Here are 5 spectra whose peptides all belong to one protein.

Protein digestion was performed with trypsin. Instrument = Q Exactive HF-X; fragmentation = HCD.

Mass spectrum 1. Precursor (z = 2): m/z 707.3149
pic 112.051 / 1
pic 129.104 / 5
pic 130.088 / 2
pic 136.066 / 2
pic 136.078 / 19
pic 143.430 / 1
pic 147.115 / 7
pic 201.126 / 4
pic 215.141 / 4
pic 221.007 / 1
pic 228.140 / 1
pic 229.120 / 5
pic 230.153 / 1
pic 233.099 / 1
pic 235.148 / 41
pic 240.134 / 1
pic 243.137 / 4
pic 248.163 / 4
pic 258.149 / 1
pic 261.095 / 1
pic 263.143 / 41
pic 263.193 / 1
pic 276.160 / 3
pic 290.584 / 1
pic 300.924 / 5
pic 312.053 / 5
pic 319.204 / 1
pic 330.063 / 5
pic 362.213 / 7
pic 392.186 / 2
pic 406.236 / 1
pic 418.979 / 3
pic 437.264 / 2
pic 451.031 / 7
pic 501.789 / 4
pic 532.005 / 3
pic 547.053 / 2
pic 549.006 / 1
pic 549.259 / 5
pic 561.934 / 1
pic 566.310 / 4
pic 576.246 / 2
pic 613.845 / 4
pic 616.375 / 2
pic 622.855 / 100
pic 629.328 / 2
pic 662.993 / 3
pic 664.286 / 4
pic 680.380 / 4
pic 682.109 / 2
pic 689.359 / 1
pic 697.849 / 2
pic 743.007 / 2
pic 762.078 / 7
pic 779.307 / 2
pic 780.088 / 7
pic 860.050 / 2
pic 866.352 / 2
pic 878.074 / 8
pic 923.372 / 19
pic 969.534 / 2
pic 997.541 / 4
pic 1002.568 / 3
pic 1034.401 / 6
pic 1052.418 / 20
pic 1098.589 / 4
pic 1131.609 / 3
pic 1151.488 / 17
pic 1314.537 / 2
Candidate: VYVEGSDDGTDEK
Posterior probability: 99%
Assigned peaks: 147.115 [y1]; 276.160 [y2]; 549.259 [y5]; 664.286 [y6]; 779.307 [y7]; 866.352 [y8]; 923.372 [y9]; 1052.418 [y10]; 1151.488 [y11]; 576.246 [y11++]; 1314.537 [y12]; 263.143 [b2]; 362.213 [b3]; 129.104 [y1-H2O]; 130.088 [y1-NH3]; 258.149 [y2-H2O]; 1034.401 [y10-H2O]; 235.148 [a2]; 201.126 [internal VE-CO]; 229.120 [internal VE]; 392.186 [internal YVE]; 136.078 [imm. Y]

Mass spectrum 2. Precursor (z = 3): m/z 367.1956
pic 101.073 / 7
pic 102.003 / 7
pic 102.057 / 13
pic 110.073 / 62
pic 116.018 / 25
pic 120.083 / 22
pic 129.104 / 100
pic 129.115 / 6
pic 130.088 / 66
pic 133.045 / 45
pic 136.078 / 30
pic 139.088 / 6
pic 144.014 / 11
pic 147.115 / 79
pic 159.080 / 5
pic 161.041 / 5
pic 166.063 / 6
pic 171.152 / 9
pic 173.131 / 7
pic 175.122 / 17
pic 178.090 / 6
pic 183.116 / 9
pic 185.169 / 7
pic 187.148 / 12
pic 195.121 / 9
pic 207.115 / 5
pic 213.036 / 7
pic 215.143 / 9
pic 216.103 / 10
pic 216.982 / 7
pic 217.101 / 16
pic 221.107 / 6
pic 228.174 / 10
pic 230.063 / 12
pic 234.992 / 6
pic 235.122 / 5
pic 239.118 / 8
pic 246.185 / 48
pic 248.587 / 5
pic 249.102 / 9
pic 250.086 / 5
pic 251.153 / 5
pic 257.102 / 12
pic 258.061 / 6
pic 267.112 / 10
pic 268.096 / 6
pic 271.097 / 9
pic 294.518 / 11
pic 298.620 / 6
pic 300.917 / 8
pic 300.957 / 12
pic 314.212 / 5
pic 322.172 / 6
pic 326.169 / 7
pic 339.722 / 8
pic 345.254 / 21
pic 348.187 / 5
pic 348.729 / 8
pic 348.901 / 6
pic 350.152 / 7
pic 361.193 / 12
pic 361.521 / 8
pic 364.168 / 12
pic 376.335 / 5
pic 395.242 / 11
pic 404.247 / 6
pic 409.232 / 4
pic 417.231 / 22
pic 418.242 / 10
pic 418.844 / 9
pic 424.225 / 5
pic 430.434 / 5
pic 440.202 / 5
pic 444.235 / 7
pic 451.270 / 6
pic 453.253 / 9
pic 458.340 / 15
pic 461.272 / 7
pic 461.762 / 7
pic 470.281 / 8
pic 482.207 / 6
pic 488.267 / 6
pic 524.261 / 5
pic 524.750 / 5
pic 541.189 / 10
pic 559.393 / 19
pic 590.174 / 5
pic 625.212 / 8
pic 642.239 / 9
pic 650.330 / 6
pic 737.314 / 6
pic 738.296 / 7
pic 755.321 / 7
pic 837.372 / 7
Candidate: C(+57.02)NEHTLVVK
Posterior probability: 99%
Assigned peaks: 147.115 [y1]; 246.185 [y2]; 345.254 [y3]; 173.131 [y3++]; 458.340 [y4]; 559.393 [y5]; 348.729 [y6++]; 541.189 [b4]; 271.097 [b4++]; 642.239 [b5]; 755.321 [b6]; 129.104 [y1-H2O]; 130.088 [y1-NH3]; 228.174 [y2-H2O]; 339.722 [y6-H2O++]; 404.247 [y7-H2O++]; 461.272 [y8-H2O++]; 461.762 [y8-NH3++]; 258.061 [b2-NH3]; 625.212 [b5-NH3]; 737.314 [b6-H2O]; 738.296 [b6-NH3]; 837.372 [b7-NH3]; 133.045 [a1]; 361.193 [precursor-H2O+++]; 361.521 [precursor-NH3+++]; 314.212 [internal TLV]; 451.270 [internal HTLV]; 482.207 [internal NEHT]; 102.057 [imm. E]; 110.073 [imm. H]

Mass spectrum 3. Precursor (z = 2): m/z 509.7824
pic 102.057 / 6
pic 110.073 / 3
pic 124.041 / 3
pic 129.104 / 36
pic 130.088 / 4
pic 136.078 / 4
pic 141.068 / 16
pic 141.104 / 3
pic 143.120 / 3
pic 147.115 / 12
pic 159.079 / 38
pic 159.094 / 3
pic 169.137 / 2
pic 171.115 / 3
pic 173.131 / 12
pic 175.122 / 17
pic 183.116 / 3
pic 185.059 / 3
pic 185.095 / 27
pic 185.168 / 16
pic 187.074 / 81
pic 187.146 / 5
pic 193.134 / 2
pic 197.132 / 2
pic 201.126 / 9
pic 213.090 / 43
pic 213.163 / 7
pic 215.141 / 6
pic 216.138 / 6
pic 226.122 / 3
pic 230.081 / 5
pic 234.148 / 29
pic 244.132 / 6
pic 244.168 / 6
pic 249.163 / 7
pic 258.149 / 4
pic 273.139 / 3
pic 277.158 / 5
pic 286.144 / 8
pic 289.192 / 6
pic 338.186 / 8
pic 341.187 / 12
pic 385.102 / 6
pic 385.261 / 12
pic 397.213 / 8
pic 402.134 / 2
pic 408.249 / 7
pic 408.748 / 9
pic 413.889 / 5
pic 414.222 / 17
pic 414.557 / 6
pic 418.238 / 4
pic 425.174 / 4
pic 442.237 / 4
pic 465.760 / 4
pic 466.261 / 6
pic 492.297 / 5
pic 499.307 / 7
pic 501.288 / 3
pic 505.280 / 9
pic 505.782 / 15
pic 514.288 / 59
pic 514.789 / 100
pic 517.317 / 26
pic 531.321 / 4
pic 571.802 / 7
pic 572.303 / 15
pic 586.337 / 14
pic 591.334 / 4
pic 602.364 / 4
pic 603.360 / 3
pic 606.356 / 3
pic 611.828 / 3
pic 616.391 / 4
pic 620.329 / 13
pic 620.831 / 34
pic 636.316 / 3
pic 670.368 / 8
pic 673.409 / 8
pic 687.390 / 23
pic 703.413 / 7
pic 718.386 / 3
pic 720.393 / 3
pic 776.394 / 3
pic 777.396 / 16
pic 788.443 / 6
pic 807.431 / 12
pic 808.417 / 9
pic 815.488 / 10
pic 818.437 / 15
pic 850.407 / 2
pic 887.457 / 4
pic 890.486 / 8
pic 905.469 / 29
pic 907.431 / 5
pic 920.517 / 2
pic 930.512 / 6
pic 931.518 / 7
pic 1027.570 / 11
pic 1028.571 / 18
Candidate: ISDTAIEAAK
Posterior probability: 99%
Assigned peaks: 147.115 [y1]; 289.192 [y3]; 418.238 [y4]; 531.321 [y5]; 602.364 [y6]; 703.413 [y7]; 818.437 [y8]; 905.469 [y9]; 201.126 [b2]; 129.104 [y1-H2O]; 130.088 [y1-NH3]; 887.457 [y9-H2O]; 183.116 [b2-H2O]; 173.131 [a2]; 102.057 [imm. E]
Probably mixed in: GEVPDPDKTSNPIR (3+), giving 175.122 [y1]; 187.074 [b2]; 286.144 [b3]; 385.261 [y3]; 499.307 [y4]; 586.337 [y5]; 687.390 [y6]; 815.488 [y7]; 930.512 [y8]; 1027.570 [y9]

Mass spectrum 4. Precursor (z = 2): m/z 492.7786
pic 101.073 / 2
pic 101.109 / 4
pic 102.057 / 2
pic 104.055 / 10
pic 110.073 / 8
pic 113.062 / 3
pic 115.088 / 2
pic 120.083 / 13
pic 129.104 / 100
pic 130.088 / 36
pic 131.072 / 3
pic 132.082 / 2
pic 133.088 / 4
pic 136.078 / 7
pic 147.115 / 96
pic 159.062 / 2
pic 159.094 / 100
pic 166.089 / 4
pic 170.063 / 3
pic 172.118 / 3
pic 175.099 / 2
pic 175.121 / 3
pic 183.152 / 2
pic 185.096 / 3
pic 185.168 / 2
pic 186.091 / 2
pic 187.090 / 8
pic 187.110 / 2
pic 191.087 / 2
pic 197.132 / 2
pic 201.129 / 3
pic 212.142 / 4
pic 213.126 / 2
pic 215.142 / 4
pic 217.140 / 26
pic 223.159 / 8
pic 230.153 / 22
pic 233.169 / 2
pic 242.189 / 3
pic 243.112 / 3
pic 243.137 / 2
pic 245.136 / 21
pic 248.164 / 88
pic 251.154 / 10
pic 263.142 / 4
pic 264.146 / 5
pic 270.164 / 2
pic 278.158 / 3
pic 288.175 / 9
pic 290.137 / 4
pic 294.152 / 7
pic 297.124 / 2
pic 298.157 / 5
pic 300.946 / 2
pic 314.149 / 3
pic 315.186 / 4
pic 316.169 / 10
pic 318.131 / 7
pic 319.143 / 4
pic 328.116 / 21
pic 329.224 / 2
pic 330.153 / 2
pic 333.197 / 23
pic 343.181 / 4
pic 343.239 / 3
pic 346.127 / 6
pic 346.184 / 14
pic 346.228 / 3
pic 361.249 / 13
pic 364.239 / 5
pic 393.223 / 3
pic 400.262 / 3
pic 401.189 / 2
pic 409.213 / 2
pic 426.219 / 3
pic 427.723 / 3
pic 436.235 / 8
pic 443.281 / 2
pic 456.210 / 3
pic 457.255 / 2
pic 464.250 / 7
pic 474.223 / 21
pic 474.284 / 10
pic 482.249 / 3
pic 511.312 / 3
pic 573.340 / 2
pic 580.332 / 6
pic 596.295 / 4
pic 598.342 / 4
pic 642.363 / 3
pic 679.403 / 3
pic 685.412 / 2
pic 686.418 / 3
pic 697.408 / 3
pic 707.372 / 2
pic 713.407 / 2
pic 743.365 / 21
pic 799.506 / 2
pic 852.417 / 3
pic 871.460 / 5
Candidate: IKFNGFMK
Posterior probability: 99%
Assigned peaks: 147.115 [y1]; 278.158 [y2]; 482.249 [y4]; 596.295 [y5]; 743.365 [y6]; 871.460 [y7]; 436.235 [y7++]; 242.189 [b2]; 129.104 [y1-H2O]; 130.088 [y1-NH3]; 290.137 [y5-NH3++]; 427.723 [y7-NH3++]; 319.143 [internal FNG]; 101.109 [imm. K]; 104.055 [imm. M]; 120.083 [imm. F]

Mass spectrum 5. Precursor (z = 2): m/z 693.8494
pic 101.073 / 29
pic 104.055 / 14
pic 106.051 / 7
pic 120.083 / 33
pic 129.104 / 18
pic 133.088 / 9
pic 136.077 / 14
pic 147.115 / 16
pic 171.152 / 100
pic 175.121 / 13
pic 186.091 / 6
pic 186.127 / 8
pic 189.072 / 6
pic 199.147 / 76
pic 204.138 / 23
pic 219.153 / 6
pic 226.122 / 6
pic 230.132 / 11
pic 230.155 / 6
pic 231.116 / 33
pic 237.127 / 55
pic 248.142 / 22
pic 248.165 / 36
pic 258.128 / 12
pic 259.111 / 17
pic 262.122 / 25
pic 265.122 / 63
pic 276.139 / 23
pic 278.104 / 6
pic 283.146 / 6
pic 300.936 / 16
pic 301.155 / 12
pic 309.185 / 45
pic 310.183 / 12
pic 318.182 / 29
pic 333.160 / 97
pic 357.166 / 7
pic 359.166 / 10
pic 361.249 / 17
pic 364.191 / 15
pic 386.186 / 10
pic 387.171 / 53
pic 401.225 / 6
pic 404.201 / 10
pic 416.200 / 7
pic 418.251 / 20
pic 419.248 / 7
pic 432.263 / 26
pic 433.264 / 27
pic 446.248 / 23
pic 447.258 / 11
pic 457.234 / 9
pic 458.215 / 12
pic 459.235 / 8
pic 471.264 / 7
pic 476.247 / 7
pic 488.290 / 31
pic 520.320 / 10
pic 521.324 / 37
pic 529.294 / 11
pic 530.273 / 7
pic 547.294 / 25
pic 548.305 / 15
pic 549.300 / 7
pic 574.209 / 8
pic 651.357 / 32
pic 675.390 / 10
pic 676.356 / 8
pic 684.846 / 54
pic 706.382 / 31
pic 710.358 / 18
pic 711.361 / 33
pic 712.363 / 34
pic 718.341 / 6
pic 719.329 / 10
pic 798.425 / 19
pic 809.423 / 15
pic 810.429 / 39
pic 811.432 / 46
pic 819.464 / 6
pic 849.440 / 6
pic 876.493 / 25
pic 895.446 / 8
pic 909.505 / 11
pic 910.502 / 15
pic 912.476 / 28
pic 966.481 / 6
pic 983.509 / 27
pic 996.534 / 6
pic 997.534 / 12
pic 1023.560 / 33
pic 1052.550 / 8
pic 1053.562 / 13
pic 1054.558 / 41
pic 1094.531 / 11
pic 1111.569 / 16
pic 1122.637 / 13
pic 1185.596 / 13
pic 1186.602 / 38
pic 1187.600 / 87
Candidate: QFQANFYGLNGK
Posterior probability: 90%
Assigned peaks: 147.115 [y1]; 204.138 [y2]; 318.182 [y3]; 488.290 [y5]; 651.357 [y6]; 798.425 [y7]; 912.476 [y8]; 983.509 [y9]; 1111.569 [y10]; 276.139 [b2]; 404.201 [b3]; 129.104 [y1-H2O]; 186.127 [y2-H2O]; 301.155 [y3-NH3]; 471.264 [y5-NH3]; 895.446 [y8-NH3]; 966.481 [y9-NH3]; 258.128 [b2-H2O]; 259.111 [b2-NH3]; 386.186 [b3-H2O]; 387.171 [b3-NH3]; 458.215 [b4-NH3]; 718.341 [b6-H2O]; 719.329 [b6-NH3]; 101.073 [a1]; 248.142 [a2]; 684.846 [precursor-H2O++]; 333.160 [internal ANF]; 120.083 [imm. F]; 136.077 [imm. Y]

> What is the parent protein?
DNA topoisomerase 1 (topA, A0A1D2KVS2, Brochothrix thermosphacta).

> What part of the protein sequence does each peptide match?
QFQANFYGLNGK (203-214), ISDTAIEAAK (306-315), IKFNGFMK (409-416), VYVEGSDDGTDEK (417-429), CNEHTLVVK (663-671).

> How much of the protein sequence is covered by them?
Coverage: 52 of 692 residues, 8%.